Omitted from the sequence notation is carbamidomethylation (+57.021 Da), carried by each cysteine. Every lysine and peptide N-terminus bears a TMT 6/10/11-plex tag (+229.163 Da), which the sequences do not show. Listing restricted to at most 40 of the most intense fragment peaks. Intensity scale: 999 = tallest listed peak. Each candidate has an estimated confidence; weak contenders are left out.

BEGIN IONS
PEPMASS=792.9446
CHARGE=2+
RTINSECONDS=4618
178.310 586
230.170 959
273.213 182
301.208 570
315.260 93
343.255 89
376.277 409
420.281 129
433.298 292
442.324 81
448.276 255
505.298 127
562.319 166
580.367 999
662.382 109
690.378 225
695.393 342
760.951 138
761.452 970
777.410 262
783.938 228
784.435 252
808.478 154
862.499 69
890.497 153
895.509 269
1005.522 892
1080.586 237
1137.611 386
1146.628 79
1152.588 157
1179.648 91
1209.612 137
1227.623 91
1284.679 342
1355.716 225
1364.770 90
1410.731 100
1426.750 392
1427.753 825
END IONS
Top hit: AFGGQSLDFGK
Estimated confidence: firm
PTMs: only the fixed ones | Calculated mass: 1583.8713 Da | Error: +2.1 ppm | Explained intensity: 68% | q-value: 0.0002 | Source protein: Succinate dehydrogenase [ubiquinone] flavoprotein subunit 1, mitochondrial (SDH1-1, O82663) | Location: 160-170
Identified fragments: 230.170 intact tag | 273.213 a(1) | 301.208 b(1) | 376.277 y(1) | 420.281 a(2) | 433.298 y(2) | 448.276 b(2) | 505.298 b(3) | 562.319 b(4) | 580.367 y(3) | 662.382 a(5) | 690.378 b(5) | 695.393 y(4) | 777.410 b(6) | 783.938 parent-H2O²⁺ | 784.435 parent-NH3²⁺ | 808.478 y(5) | 862.499 a(7) | 890.497 b(7) | 895.509 y(6) | 1005.522 b(8) | 1080.586 y(8) | 1137.611 y(9) | 1152.588 b(9) | 1209.612 b(10) | 1284.679 y(10)

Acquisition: The sample analysed here came from Arabidopsis thaliana. The sample: strain: Col-4; material: seedlings; genotype: wild type; medium: half-strength Murashige and Skoog, 1% sucrose, agar; fraction: 5. The proteins were cleaved with trypsin. Spectra were recorded on Orbitrap Fusion Lumos using HCD fragmentation.